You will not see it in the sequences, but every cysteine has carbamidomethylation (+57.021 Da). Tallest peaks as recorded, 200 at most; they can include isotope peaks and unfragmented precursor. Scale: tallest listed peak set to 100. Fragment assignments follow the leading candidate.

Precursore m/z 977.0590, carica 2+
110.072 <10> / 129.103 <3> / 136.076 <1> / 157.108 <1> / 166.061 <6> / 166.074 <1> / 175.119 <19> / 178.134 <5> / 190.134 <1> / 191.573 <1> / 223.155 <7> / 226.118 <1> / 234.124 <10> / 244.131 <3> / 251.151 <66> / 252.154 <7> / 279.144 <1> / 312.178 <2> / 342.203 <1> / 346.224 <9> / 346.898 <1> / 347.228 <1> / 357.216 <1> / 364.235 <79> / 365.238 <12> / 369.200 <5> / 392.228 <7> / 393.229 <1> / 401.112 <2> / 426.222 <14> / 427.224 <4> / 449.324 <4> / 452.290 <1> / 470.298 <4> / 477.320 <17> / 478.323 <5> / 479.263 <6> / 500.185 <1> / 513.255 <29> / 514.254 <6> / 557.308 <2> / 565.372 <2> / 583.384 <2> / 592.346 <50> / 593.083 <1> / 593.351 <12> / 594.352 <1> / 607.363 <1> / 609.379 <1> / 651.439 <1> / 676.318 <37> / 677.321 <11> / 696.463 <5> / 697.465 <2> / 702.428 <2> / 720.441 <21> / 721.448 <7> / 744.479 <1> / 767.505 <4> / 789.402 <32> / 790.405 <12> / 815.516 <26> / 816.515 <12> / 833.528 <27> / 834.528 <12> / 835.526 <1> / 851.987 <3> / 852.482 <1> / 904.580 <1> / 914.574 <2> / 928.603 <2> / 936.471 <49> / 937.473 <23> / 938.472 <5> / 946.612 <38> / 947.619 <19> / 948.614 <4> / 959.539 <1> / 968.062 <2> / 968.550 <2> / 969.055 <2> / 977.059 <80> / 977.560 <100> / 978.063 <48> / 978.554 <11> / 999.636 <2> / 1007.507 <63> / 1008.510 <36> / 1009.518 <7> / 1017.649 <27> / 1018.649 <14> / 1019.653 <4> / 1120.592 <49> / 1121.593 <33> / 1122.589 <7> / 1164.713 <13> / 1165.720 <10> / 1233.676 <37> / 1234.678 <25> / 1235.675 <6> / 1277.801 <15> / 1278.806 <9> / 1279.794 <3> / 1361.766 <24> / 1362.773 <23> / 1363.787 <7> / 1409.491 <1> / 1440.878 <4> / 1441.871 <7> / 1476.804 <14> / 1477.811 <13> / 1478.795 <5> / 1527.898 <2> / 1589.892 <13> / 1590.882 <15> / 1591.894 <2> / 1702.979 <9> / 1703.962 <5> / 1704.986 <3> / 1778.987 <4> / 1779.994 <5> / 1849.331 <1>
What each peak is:
175.119,y1
312.178,y2
369.200,y3
426.222,y4
513.255,y5
676.318,y6
789.402,y7
936.471,y8
1007.507,y9
1120.592,y10
1233.676,y11
1361.766,y12
1476.804,y13
1589.892,y14
1702.979,y15
851.987,y15²⁺
251.151,b2
364.235,b3
477.320,b4
592.346,b5
720.441,b6
833.528,b7
946.612,b8
1017.649,b9
1164.713,b10
1277.801,b11
1440.878,b12
1527.898,b13
1778.987,b16
157.108,y1-H2O
346.224,b3-H2O
702.428,b6-H2O
815.516,b7-H2O
928.603,b8-H2O
999.636,b9-H2O
223.155,a2
449.324,a4
968.062,precursor-H2O²⁺
968.550,precursor-NH3²⁺
977.059,precursor²⁺
244.131,DK internal
342.203,LLD internal
357.216,LDK internal
470.298,LLDK internal
479.263,HLLD internal
110.072,immonium H
136.076,immonium Y
252.154,b2 iso1
347.228,b3-H2O iso1
365.238,b3 iso1
427.224,y4 iso1
478.323,b4 iso1
514.254,y5 iso1
593.351,b5 iso1
594.352,b5 iso2
677.321,y6 iso1
721.448,b6 iso1
790.405,y7 iso1
816.515,b7-H2O iso1
834.528,b7 iso1
835.526,b7 iso2
852.482,y15²⁺ iso1
937.473,y8 iso1
938.472,y8 iso2
947.619,b8 iso1
948.614,b8 iso2
969.055,precursor-NH3²⁺ iso1
977.560,precursor²⁺ iso1
978.063,precursor²⁺ iso2
1008.510,y9 iso1
1009.518,y9 iso2
1018.649,b9 iso1
1019.653,b9 iso2
1121.593,y10 iso1
1122.589,y10 iso2
1165.720,b10 iso1
1234.678,y11 iso1
1235.675,y11 iso2
1278.806,b11 iso1
1362.773,y12 iso1
1363.787,y12 iso2
1441.871,b12 iso1
1477.811,y13 iso1
1779.994,b16 iso1
Leading candidate: LHLLDKLLAFLYSGGHR [99%]
Molecular formula: C92H145N25O22
Precursor error: +2.0 ppm
Bonds covered: 15 of 16
Protein match: Chromodomain-helicase-DNA-binding protein 1-like (CHD1L, Q86WJ1)
Location: 349-365
Organism: Homo sapiens
Measured neutral mass: 1952.103 Da
Residues whose order the peaks leave open: L1-H2

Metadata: Organism: Homo sapiens. The digestion used trypsin. Which fragmentation method? HCD.